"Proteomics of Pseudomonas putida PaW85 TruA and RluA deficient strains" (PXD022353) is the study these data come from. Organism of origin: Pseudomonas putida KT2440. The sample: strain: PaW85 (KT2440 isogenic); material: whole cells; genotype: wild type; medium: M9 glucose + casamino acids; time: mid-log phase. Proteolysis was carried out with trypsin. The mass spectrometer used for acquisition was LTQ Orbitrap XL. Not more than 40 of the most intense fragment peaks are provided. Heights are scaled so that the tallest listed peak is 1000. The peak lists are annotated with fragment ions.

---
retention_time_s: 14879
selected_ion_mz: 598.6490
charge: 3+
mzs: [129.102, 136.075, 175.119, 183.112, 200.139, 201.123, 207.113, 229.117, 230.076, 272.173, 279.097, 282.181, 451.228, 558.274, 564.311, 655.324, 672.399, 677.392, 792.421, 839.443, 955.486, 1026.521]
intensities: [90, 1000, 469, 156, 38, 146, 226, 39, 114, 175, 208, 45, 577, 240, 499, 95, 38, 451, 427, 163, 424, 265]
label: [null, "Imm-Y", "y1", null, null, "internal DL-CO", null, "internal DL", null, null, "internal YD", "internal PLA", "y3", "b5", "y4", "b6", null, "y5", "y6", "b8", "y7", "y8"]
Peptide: ITDLDPLAYDLLFER [0.99]
Chemical formula: C83H128N18O26 | Calculated monoisotopic mass: 1792.9247 Da | Bonds covered: 9 of 14 | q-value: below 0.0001 | Protein match: DNA polymerase III subunit alpha (dnaEA, Q88MG5) | Position in protein: 378-392 | Species: Pseudomonas putida | Neutral mass: 1792.925 Da | Order not fixed by the main ion series: I1-D5, F13-E14